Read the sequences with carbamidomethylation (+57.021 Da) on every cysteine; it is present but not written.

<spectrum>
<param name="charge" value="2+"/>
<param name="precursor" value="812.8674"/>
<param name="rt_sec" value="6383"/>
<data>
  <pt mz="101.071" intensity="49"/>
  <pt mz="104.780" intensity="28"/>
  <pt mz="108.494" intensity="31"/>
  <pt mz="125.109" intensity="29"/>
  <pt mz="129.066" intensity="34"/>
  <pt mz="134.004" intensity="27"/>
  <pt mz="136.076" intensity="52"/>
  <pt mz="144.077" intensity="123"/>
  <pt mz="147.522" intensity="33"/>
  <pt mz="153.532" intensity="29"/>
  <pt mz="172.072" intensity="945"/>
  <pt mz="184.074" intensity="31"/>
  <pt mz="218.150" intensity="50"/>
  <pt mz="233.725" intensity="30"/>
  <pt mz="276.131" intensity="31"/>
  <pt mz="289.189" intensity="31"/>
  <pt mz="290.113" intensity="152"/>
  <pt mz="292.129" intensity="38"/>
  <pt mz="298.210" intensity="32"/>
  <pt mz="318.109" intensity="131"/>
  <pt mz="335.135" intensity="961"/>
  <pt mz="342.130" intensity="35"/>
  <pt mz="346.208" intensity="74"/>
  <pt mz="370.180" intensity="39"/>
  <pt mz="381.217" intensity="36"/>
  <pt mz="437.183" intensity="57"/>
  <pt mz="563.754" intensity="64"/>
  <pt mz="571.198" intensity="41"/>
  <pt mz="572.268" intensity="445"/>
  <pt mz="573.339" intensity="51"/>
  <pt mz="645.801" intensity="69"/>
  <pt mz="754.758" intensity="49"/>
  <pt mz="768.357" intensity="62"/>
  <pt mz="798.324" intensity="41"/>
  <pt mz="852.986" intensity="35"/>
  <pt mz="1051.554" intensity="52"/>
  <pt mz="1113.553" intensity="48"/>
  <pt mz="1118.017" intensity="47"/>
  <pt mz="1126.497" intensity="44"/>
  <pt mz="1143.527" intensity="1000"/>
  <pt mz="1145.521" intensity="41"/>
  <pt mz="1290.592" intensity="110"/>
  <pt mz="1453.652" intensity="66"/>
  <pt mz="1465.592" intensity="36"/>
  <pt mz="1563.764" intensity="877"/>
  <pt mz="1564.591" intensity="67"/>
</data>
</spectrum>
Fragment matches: 101.071 (imm Q) | 129.066 (internal GA) | 136.076 (imm Y) | 144.077 (a1) | 172.072 (b1) | 218.150 (y2) | 289.189 (y3) | 318.109 (b2-NH3) | 335.135 (b2) | 346.208 (y4) | 563.754 (y11-NH3++) | 571.198 (internal PNDED) | 572.268 (y11++) | 573.339 (y6) | 645.801 (y12++) | 1126.497 (y11-NH3) | 1143.527 (y11) | 1290.592 (y12) | 1453.652 (y13)
Match: [Carbamyl]-QYFPNDEDQVGAAK
Estimated probability: 0.99
Mods: carbamylation on the N-terminus
Chemical formula: C70H101N19O26
Monoisotopic mass: 1623.7165 Da
Mass error: +2.3 ppm
Share of listed intensity explained: 68%
Cleavages seen: 7 of 13
Organism: Homo sapiens
Observed mass: 1623.720 Da

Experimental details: Sample species: Homo sapiens. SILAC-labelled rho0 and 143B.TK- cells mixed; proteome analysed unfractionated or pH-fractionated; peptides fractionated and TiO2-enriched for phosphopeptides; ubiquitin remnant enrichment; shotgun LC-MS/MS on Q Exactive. Protease: trypsin. Fragmentation was done with HCD.